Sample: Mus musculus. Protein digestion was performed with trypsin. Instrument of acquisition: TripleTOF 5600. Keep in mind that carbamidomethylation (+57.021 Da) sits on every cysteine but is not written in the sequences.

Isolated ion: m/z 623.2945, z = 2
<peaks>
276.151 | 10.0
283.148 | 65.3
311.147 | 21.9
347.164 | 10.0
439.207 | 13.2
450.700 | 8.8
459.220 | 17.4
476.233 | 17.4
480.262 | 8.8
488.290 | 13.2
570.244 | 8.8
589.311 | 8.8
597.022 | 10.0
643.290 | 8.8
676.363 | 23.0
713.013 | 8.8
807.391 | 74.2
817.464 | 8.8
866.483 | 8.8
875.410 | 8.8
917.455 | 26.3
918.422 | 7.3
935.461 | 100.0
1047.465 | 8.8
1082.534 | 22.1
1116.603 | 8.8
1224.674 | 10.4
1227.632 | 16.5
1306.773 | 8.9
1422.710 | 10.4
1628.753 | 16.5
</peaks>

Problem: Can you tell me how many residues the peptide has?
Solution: 10 residues long.

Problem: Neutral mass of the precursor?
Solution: It is 1244.574 Da, since (m/z − 1.00728) × 2 gives that value.

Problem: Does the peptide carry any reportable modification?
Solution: No.

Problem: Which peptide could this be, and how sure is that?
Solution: YFQMSLEAEK
P(correct): 0.99
Alternatives: none

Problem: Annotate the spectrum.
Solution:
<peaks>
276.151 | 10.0 y2
283.148 | 65.3 a2
311.147 | 21.9 none
347.164 | 10.0 none
439.207 | 13.2 none
450.700 | 8.8 none
459.220 | 17.4 y8-H2O++
476.233 | 17.4 y4
480.262 | 8.8 none
488.290 | 13.2 none
570.244 | 8.8 b4
589.311 | 8.8 y5
597.022 | 10.0 none
643.290 | 8.8 none
676.363 | 23.0 y6
713.013 | 8.8 none
807.391 | 74.2 y7
817.464 | 8.8 none
866.483 | 8.8 none
875.410 | 8.8 none
917.455 | 26.3 y8-H2O
918.422 | 7.3 y8-NH3
935.461 | 100.0 y8
1047.465 | 8.8 none
1082.534 | 22.1 y9
1116.603 | 8.8 none
1224.674 | 10.4 none
1227.632 | 16.5 none
1306.773 | 8.9 none
1422.710 | 10.4 none
1628.753 | 16.5 none
</peaks>

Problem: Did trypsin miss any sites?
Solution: None present.